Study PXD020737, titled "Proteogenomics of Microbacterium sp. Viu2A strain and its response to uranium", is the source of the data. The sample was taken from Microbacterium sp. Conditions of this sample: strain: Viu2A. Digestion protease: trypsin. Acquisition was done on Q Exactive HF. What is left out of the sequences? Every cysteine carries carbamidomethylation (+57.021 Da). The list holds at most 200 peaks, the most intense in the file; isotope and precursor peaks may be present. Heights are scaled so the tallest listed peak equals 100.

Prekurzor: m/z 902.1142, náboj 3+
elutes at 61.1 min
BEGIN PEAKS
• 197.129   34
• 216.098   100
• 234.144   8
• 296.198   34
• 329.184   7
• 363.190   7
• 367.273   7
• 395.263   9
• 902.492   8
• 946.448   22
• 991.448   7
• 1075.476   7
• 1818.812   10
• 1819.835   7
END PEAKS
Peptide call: TNIPVVVYPDASHHVEPSNADVESK
How sure: high, 90%
Other contenders: -
Formula: C118H182N32O41 | Error: +2.5 ppm | Share of listed intensity explained: 92% | Neutral mass: 2703.321 Da | Residues the ladder does not order: T1-N2, P4-V7, P9-V15, P17-V22, S24-K25
What each peak is: 197.129 [internal-PV]; 216.098 [b_2]; 234.144 [y_2]; 296.198 [internal-PVV]; 329.184 [b_3]; 363.190 [y_3]; 395.263 [internal-PVVV]; 946.448 [y_9]; 991.448 [y_18²⁺]; 1075.476 [y_10]; 1818.812 [y_17]